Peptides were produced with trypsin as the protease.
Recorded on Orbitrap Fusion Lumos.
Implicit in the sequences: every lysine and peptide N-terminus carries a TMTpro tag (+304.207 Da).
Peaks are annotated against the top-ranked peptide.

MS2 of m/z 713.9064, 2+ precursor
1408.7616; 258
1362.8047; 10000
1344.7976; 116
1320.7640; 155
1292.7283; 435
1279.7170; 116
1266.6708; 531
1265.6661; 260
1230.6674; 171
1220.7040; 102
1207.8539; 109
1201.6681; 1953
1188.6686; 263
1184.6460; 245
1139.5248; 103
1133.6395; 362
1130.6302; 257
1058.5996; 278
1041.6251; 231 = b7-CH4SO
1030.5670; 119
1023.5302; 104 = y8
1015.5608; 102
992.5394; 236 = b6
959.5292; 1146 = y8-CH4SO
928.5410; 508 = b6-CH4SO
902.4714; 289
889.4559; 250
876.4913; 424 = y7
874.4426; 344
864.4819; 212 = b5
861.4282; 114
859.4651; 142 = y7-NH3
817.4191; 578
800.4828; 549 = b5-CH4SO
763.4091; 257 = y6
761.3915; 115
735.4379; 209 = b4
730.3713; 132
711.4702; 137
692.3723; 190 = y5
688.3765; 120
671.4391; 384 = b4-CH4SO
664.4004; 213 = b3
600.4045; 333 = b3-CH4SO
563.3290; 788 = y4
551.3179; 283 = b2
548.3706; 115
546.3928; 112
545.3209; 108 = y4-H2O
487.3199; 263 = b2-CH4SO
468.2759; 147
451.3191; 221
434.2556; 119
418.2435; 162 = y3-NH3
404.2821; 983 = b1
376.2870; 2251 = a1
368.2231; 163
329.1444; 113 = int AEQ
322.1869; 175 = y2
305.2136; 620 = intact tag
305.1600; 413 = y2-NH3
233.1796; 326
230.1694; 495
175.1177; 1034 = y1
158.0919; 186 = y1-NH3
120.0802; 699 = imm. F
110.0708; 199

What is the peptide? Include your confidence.
VM(+15.99)LAEQLFR - 0.99